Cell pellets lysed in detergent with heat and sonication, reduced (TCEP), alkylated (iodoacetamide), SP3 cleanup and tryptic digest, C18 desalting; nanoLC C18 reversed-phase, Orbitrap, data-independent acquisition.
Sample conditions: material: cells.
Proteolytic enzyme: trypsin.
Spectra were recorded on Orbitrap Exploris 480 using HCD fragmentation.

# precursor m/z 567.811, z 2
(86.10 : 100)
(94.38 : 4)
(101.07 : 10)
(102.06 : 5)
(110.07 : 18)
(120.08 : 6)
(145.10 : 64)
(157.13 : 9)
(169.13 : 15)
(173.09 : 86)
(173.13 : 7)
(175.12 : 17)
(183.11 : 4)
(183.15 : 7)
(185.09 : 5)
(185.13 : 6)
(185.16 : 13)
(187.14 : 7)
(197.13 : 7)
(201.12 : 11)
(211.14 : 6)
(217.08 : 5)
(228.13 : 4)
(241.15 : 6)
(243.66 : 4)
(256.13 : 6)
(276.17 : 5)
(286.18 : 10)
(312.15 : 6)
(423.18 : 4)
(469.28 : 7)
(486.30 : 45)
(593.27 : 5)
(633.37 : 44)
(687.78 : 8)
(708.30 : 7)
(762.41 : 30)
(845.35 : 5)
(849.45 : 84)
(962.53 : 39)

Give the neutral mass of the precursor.
The calculation (m/z − 1.00728) × 2 returns 1133.607 Da.

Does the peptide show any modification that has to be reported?
Negative.

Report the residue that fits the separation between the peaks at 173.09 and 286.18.
Peak-to-peak difference 113.09; matches leucine or isoleucine (L/I), residue mass 113.08.

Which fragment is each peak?
175.12 y1, 276.17 y2, 486.30 y4, 633.37 y5, 762.41 y6, 849.45 y7, 962.53 y8, 173.09 b2, 286.18 b3, 469.28 y4-NH3, 145.10 a2, 157.13 internal-AL-CO, 173.13 internal-LS-CO, 183.11 internal-LS-H2O, 183.15 internal-PI-CO, 185.13 internal-AL, 201.12 internal-LS, 211.14 internal-PI, 217.08 internal-SE, 86.10 imm L/I, 102.06 imm E, 120.08 imm F

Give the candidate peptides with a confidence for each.
TALSEFPITR
Estimated confidence: almost certain, 99%